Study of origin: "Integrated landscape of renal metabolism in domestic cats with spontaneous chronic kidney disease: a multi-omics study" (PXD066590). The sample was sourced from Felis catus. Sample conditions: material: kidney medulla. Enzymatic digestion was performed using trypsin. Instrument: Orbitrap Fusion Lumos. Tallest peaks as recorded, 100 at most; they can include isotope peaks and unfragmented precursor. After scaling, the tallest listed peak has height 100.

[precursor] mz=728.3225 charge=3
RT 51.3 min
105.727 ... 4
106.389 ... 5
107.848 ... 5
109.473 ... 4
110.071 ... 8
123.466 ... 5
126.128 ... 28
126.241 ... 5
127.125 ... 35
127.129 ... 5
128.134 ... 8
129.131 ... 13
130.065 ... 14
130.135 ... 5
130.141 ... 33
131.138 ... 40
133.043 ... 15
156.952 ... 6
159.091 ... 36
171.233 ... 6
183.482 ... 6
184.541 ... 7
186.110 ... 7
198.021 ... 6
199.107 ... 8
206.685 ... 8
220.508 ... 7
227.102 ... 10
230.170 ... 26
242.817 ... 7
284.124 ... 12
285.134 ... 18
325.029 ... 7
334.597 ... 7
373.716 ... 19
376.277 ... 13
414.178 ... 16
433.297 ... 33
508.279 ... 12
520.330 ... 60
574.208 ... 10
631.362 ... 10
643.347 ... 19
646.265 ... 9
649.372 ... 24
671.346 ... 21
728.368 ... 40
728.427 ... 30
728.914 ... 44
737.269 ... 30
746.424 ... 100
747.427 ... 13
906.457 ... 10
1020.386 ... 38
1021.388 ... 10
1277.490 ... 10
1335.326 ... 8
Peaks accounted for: 376.277 y1, 433.297 y2, 520.330 y3, 649.372 y4, 746.424 y5, 373.716 y5(2+), 906.457 y6, 285.134 b2, 414.178 b3, 574.208 b4, 737.269 b5, 1020.386 b8, 631.362 y4-H2O, 199.107 int(PE-CO), 227.102 int(PE), 284.124 int(PGE), 110.071 imm(H), 133.043 imm(C(cam)), 159.091 imm(W), 230.170 cleaved tag, 126.128 reporter ion, 127.125 reporter ion, 127.129 reporter ion, 128.134 reporter ion, 129.131 reporter ion, 130.135 reporter ion, 130.141 reporter ion, 131.138 reporter ion, 747.427 y5 isotope, 1021.388 b8 isotope
Rank 1: FHEC[Carbamidomethyl]YPGEWAC[Carbamidomethyl]PESGK[TMT6plex] (firm, 99%)
Monoisotopic mass: 2181.9451 Da | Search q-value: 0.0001 | Protein's organism: Felis catus | Residues the ladder does not order: F1-H2, P6-E8, W9-A10